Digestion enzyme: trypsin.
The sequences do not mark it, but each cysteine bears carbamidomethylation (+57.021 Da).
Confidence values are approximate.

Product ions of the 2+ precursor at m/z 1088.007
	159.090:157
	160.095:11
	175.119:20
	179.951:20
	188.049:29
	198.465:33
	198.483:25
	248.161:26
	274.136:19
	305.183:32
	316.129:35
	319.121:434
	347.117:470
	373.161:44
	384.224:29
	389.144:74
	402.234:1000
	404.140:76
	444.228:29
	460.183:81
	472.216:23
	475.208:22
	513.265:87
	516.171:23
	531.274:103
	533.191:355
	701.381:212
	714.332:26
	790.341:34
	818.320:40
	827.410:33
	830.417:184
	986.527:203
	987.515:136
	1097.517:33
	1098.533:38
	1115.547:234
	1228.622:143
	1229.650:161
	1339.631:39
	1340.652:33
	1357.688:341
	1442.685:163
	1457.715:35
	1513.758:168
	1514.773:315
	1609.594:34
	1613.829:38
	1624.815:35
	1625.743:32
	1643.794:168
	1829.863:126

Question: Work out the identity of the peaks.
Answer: 248.161 -> y2 +TK, 305.183 -> y3 +G, 402.234 -> y4 +P, 531.274 -> y5 +E, 701.381 -> y7 +GL, 830.417 -> y8 +E, 986.527 -> y10 +GV, 1115.547 -> y11 +E, 1228.622 -> y12 +L, 1357.688 -> y13 +E, 1513.758 -> y15 +GV, 347.117 -> b2 +CW, 533.191 -> b3 +W, 818.320 -> b6 +EGV, 384.224 -> y4-H2O, 513.265 -> y5-H2O, 1098.533 -> y11-NH3, 1340.652 -> y13-NH3, 1624.815 -> y16-H2O, 319.121 -> a2, 316.129 -> int(WE), 472.216 -> int(WEGV), 159.090 -> immonium W, 160.095 -> immonium W M+1

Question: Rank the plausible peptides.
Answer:
- CWWEGVELEGVEGLEPGTK (confidence 0.99)

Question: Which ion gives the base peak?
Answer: m/z 402.234: y4, the last 4 residues (PGTK), charge 1+.